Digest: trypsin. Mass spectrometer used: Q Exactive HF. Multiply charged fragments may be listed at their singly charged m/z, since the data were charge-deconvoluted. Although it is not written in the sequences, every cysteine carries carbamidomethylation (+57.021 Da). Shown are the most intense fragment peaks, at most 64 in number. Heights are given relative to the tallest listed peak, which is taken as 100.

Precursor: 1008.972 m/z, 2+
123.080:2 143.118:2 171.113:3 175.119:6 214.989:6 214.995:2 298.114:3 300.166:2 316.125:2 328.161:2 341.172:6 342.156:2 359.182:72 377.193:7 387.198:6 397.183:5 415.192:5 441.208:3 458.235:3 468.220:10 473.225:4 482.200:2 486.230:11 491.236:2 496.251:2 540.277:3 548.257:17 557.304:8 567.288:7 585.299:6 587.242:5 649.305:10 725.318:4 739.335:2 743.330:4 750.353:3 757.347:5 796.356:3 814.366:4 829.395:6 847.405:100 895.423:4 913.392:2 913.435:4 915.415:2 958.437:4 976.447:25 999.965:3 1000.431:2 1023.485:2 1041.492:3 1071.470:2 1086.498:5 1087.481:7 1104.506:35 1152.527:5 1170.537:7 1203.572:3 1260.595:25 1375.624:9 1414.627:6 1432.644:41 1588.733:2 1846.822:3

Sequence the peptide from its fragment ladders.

The neutral mass calculated from the precursor m/z 1008.972 and charge 2+ is 2015.929 Da.

Starting from water plus a proton (19.018), the y series reads from the C-terminus:
y1 175.119: +156.101 = R
y? 377.193: +202.074 = maybe A + M, or D + S; order not shown
y? 491.236: +114.043 = N
y? 548.257: +57.021 = G
y? 649.305: +101.048 = T
y? 750.353: +101.048 = T
y? 847.405: +97.052 = P
y? 976.447: +129.042 = E
y? 1104.506: +128.059 = Q
y? 1203.572: +99.066 = V
y? 1260.595: +57.023 = G
y? 1375.624: +115.029 = D
y? 1432.644: +57.020 = G
y? 1588.733: +156.089 = maybe R, or G + V; order not shown
y? 1846.822: +258.089 = maybe E + E
Subtracting the last y ion from MH+: 170.11 = maybe A + V, or G + L/I; order not shown

The b ions, taken from the N-terminus, build up from a proton (1.007):
b2 171.113: +170.106 = maybe A + V, or G + L/I; order not shown
b? 486.230: +315.117 = maybe E + W; order not shown
b? 585.299: +99.069 = V
b? 757.347: +172.048 = maybe D + G; order not shown
b? 814.366: +57.019 = G
b? 913.435: +99.069 = V
b? 1041.492: +128.057 = Q
b? 1170.537: +129.045 = E

Across the two ladders, b 486.230 to the complement of y 1588.733: 57.02 = G

These steps get as far as [170.106][258.089]GVGDGVQEPTTGN[202.074]R, leaving the gaps open.

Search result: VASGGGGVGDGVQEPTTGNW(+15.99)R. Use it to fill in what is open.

170.106 Da is VA, whose residues add up to 170.106.
258.089 Da is SGGG, whose residues add up to 258.096.
202.074 Da is W(+15.99), whose residues add up to 202.074.
Calculated mass 2015.930 Da; observed 2015.929 Da.

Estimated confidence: 90%
Annotated peaks:
- 175.119: y1 +R
- 377.193: y2 +W(+15.99)
- 491.236: y3 +N
- 548.257: y4 +G
- 649.305: y5 +T
- 750.353: y6 +T
- 847.405: y7 +P
- 976.447: y8 +E
- 1104.506: y9 +Q
- 1203.572: y10 +V
- 1260.595: y11 +G
- 1375.624: y12 +D
- 1432.644: y13 +G
- 1588.733: y15 +GV
- 1846.822: y19
- 171.113: b2 +VA
- 486.230: b7
- 585.299: b8 +V
- 757.347: b10 +GD
- 814.366: b11 +G
- 913.435: b12 +V
- 1041.492: b13 +Q
- 1170.537: b14 +E
- 359.182: y2-H2O
- 473.225: y3-H2O
- 829.395: y7-H2O
- 958.437: y8-H2O
- 1086.498: y9-H2O
- 1087.481: y9-NH3
- 1414.627: y13-H2O
- 468.220: b7-H2O
- 567.288: b8-H2O
- 739.335: b10-H2O
- 796.356: b11-H2O
- 895.423: b12-H2O
- 1023.485: b13-H2O
- 1152.527: b14-H2O
- 143.118: a2
- 458.235: a7
- 557.304: a8
- 999.965: precursor-H2O++